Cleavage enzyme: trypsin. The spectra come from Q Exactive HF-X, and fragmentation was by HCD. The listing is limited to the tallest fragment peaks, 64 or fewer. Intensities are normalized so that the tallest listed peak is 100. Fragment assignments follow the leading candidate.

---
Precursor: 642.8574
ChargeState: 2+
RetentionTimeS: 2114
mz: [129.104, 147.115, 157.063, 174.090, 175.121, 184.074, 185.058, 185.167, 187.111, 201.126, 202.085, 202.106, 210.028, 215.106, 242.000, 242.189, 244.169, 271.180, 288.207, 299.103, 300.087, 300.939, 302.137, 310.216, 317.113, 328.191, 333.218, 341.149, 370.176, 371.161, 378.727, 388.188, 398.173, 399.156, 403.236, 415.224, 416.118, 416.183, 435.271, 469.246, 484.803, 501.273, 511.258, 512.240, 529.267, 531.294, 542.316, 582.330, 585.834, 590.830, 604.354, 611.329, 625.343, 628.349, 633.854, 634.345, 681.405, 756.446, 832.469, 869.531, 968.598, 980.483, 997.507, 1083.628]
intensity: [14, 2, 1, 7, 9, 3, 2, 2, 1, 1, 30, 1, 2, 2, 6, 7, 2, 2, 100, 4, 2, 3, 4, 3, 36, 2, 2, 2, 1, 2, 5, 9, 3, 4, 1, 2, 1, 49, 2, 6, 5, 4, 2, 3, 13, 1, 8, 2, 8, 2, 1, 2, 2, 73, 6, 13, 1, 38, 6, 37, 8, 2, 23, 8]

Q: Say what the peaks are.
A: 175.121 [y1]; 288.207 [y2]; 403.236 [y3]; 531.294 [y4]; 628.349 [y5]; 756.446 [y6]; 378.727 [y6++]; 869.531 [y7]; 435.271 [y7++]; 968.598 [y8]; 484.803 [y8++]; 1083.628 [y9]; 542.316 [y9++]; 585.834 [y10++]; 202.085 [b2]; 317.113 [b3]; 416.183 [b4]; 529.267 [b5]; 997.507 [b9]; 271.180 [y2-NH3]; 184.074 [b2-H2O]; 185.058 [b2-NH3]; 299.103 [b3-H2O]; 300.087 [b3-NH3]; 398.173 [b4-H2O]; 399.156 [b4-NH3]; 511.258 [b5-H2O]; 512.240 [b5-NH3]; 980.483 [b9-NH3]; 174.090 [a2]; 388.188 [a4]; 501.273 [a5]; 633.854 [parent-H2O++]; 634.345 [parent-NH3++]; 187.111 [int. DV-CO]; 215.106 [int. DV]; 242.189 [int. IK]; 302.137 [int. SDV]; 328.191 [int. DVI]; 341.149 [int. PQD]; 415.224 [int. SDVI]; 469.246 [int. KPQD]

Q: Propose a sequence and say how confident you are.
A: NSDVIKPQDLR
Conf.: 99%